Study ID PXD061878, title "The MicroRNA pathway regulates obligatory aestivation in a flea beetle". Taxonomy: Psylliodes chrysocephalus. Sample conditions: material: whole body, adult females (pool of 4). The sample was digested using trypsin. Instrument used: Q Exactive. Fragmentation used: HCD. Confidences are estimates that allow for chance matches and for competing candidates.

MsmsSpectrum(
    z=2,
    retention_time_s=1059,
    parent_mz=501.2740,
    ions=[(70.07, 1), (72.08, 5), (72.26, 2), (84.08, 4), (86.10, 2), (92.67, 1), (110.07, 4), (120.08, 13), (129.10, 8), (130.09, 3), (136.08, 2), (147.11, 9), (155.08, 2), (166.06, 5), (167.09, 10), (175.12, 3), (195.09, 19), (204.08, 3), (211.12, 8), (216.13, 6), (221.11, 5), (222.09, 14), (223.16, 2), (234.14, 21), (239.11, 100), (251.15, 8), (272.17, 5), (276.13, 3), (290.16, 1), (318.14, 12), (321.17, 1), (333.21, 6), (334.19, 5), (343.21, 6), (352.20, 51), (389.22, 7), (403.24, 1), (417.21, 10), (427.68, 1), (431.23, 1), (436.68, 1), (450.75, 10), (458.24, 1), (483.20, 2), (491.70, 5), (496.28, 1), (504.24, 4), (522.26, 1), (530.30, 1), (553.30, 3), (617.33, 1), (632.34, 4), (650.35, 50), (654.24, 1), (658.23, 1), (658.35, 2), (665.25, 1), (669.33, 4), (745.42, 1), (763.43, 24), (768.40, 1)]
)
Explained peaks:
y(1) +K 147.11
y(2) +S 234.14
y(3) +V 333.21
y(4) +Y 496.28
y(5) +G 553.30
y(6) +P 650.35
y(7) +L 763.43
y(8)^2 +H 450.75
b(2) +TH 239.11
b(3) +L 352.20
b(6) +PGY 669.33
b(7) +V 768.40
y(1)-H2O 129.10
y(1)-NH3 130.09
y(2)-H2O 216.13
y(6)-H2O 632.34
b(2)-H2O 221.11
b(3)-H2O 334.19
a(2) 211.12
internal PG 155.08
internal HL-CO 223.16
internal HL 251.15
internal PGY 318.14
internal PGYV 417.21
internal LPGY 431.23
internal PGYVS 504.24
imm(P) 70.07
imm(V) 72.08
imm(K-NH3) 84.08
imm(L/I) 86.10
imm(H) 110.07
imm(Y) 136.08
Call: THLPGYVSK
Conf.: very strong
Other contenders: n/a
Modifications: none; Formula: C46H72N12O13; Theoretical neutral mass: 1000.5342 Da; Error: -0.7 ppm; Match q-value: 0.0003; Source protein: Peroxiredoxin-5 (PSYICH_LOCUS14510, A0A9P0D5G5); Position in protein: 81-89; Species: Psylliodes chrysocephalus; Residues whose order the peaks leave open: none